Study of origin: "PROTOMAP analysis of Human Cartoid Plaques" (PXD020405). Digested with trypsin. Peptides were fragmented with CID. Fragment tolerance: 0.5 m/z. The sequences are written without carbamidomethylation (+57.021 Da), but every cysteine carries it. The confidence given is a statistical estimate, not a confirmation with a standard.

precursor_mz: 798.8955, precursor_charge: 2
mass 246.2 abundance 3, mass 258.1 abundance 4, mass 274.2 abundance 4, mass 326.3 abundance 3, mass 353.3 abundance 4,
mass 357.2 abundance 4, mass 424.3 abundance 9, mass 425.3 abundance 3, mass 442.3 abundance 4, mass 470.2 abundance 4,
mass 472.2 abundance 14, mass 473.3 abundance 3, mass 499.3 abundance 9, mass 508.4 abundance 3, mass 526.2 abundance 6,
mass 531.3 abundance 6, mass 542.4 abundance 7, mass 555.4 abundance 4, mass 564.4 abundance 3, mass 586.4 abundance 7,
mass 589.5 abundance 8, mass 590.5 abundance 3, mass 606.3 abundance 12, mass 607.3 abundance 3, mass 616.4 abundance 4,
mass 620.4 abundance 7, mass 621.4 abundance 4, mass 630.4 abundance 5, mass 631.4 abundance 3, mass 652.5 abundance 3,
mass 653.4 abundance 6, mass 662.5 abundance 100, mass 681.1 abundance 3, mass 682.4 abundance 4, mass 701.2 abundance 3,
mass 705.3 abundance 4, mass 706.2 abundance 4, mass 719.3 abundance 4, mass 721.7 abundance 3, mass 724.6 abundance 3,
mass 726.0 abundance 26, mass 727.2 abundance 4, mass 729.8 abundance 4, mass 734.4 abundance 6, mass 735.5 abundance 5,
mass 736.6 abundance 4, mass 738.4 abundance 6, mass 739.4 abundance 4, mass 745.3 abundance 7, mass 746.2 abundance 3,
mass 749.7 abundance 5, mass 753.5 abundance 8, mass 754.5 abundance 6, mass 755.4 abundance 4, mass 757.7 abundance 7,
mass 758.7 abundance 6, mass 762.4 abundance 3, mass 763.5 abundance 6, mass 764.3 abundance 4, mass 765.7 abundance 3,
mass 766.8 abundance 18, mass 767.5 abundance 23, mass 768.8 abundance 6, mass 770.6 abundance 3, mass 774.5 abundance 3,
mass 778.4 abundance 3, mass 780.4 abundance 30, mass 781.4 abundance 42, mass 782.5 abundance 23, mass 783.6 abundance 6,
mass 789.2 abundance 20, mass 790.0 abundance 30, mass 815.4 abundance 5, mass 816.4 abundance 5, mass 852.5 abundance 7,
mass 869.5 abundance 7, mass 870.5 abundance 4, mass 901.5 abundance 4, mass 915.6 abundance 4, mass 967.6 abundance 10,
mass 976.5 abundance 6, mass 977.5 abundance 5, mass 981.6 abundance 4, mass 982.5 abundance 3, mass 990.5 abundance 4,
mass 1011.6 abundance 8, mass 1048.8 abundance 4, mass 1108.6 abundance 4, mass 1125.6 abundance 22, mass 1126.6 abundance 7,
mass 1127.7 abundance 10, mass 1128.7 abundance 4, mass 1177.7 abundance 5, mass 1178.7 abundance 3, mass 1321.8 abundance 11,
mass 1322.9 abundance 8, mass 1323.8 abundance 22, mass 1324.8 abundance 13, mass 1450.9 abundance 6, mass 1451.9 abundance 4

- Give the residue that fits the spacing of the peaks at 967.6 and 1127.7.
  Difference 160.1, in line with cysteine (C) with carbamidomethylation (residue mass 160.0).

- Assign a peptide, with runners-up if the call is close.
  #1 CLPVCGKPVNPVEQ (99%)

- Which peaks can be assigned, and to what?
  472.2: y4, 586.4: y5, 782.5: y7, 967.6: y9, 1127.7: y10, 1323.8: y12, 662.5: y12^2, 274.2: b2, 470.2: b4, 630.4: b5, 815.4: b7, 1011.6: b9, 1125.6: b10, 1321.8: b12, 1450.9: b13, 726.0: b13^2, 258.1: y2-18, 357.2: y3-18, 353.3: b3-18, 1108.6: b10-17, 246.2: a2, 442.3: a4, 790.0: p-18^2, 473.3: y4 13C, 783.6: y7 13C, 1126.6: b10 13C, 1128.7: y10 13C, 1322.9: b12 13C, 1324.8: y12 13C, 1451.9: b13 13C

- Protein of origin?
  Complement C1r subcomponent (C1R, P00736), residues 447 to 460.

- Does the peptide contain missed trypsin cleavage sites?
  Count: 0.

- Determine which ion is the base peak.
  The ion y12^2 gives the peak at m/z 662.5; it corresponds to the last 12 residues (PVCGKPVNPVEQ), charge 2+.

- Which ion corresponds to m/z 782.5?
  The identity of the m/z 782.5 peak is y7: the last 7 residues (PVNPVEQ), charge 1+.